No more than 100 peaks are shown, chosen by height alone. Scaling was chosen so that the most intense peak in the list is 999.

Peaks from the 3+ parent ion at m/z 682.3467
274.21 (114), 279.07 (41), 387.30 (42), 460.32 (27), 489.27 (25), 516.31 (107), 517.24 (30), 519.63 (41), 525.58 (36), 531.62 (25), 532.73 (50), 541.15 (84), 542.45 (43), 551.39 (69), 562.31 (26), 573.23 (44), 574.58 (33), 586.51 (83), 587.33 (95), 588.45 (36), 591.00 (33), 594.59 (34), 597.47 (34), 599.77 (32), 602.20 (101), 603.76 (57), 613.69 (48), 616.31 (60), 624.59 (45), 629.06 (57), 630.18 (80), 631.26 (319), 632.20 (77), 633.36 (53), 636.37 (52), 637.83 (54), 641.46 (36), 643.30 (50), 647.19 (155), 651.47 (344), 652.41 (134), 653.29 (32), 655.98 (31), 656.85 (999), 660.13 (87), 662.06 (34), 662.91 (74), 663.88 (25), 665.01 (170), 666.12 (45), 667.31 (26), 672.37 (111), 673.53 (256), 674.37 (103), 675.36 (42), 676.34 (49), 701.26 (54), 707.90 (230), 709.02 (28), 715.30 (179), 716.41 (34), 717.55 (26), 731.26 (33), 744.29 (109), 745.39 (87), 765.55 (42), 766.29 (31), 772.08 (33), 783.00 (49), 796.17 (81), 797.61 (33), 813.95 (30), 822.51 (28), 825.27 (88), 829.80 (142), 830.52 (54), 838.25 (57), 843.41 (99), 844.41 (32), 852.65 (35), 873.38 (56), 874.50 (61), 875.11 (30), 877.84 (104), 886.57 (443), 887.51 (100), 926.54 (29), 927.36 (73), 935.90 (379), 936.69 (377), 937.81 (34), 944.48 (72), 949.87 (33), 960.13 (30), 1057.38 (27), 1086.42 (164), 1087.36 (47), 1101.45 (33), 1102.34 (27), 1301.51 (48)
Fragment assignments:
- y2, 274.21
- y3, 387.30
- y4, 516.31
- y5, 631.26
- y6, 744.29
- y7, 873.38
- y8, 944.48
- b4, 489.27
- b5, 602.20
- b6, 715.30
- b7, 843.41
- b9, 1101.45
- b11, 1301.51
- b11++, 651.47
- b12++, 707.90
- b14++, 829.80
- b15++, 886.57
- b16++, 935.90
- y11-H2O++, 656.85
- b7-H2O, 825.27
- b15-H2O++ or b15-NH3++, 877.84
- y4 13C, 517.24
- y5 13C, 632.20
- b6 13C, 716.41
- b7 13C, 844.41
- b9 13C, 1102.34
Call: QTMQILQEEAELDEIVR, 99%
Modified residues: none; Molecular formula: C86H145N23O32S; Calculated mass: 2044.0147 Da; Precursor error: +1.8 ppm; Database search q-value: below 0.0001; Observed mass: 2044.018 Da; Residues the ladder does not order: Q1-Q4

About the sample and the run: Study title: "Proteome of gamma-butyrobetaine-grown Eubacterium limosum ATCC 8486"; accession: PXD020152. The sample under study is from Eubacterium limosum. The sample: strain: ATCC 8486; genome: CP019962.1; material: cells; treatment: gamma-butyrobetaine as growth substrate; dose: 50 mM; medium: defined anaerobic low salt medium. The enzyme used for digestion was trypsin. MS/MS acquired on Orbitrap Fusion. Fragment m/z values are accurate only to about 0.5.